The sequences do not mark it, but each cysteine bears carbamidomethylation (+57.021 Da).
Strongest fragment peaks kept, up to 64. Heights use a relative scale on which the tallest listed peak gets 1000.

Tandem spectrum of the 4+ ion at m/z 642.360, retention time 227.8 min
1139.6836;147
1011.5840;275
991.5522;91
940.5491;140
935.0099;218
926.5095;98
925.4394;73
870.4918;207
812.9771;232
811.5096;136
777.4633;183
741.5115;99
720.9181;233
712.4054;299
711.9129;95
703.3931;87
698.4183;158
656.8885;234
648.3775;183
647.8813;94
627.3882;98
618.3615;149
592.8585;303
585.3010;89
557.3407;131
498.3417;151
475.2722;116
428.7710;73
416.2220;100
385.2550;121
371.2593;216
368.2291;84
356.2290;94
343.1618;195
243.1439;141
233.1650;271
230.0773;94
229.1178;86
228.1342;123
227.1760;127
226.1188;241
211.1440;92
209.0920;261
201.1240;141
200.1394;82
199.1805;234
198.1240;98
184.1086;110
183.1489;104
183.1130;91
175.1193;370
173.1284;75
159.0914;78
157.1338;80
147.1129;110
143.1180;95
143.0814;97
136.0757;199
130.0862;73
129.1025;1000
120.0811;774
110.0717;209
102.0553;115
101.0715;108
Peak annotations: 175.1193 y1, 741.5115 y6, 371.2593 y6^2, 428.7710 y7^2, 557.3407 y9^2, 592.8585 y10^2, 656.8885 y11^2, 720.9181 y12^2, 777.4633 y13^2, 812.9771 y14^2, 870.4918 y15^2, 935.0099 y16^2, 991.5522 y17^2, 243.1439 b2, 356.2290 b3, 585.3010 b5, 647.8813 y11-H2O^2, 648.3775 y11-NH3^2, 711.9129 y12-H2O^2, 712.4054 y12-NH3^2, 926.5095 y16-NH3^2, 226.1188 b2-NH3, 343.1618 LND internal, 101.0715 Q immonium, 102.0553 E immonium
Likeliest peptide: NKLNDLEDALQQAKEDLARLLR [fairly confident]
Modifications: none; Intensity explained: 40%; Bond coverage: 14 of 21; Protein match: Keratin, type II cytoskeletal 1 (KRT1, P04264); Residues: 442-463; Taxon: Homo sapiens; Residues the ladder does not order: N1-K2, N4-D5, K14-E15, L17-L21

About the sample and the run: The sample was obtained from Homo sapiens. Recorded for this sample: material: primary fibroblasts; treatment: untreated control; extract: cytoplasmic fraction; method: LC-MS/MS data-dependent, Q Exactive, label-free. Digestion protease: trypsin. Dissociation method: HCD.